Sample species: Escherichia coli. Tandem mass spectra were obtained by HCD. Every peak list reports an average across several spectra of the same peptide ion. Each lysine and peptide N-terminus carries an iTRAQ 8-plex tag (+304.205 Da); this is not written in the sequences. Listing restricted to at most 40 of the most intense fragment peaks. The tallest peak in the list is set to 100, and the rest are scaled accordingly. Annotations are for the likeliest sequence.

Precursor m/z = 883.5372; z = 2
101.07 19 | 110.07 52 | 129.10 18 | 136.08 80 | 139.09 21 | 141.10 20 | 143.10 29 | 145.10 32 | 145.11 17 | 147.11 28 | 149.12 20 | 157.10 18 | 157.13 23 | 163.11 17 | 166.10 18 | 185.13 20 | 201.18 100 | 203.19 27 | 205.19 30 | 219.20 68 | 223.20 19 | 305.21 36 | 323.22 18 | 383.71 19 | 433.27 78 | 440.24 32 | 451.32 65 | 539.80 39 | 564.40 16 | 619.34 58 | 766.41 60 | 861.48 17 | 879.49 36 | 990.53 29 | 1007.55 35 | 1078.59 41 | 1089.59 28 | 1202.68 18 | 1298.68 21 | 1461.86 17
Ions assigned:
451.32 y_1
564.40 y_2
433.27 b_1
861.48 b_4
990.53 b_5
1089.59 b_6
1202.68 b_7
101.07 immonium Q
305.21 tag ion
Assignment: QWLEEVLLK - 0.99
Mods: only the fixed ones
Elemental formula: C69[13C]14H136N18[15N]2O21
Theoretical neutral mass: 1765.0599 Da
Explained intensity: 23%
Bond coverage: 6 of 8
Source protein: Trp operon repressor (trpR, P0A881)
Protein positions: 98-106
Taxon: Escherichia coli
Order not shown by the fragments: W2-E4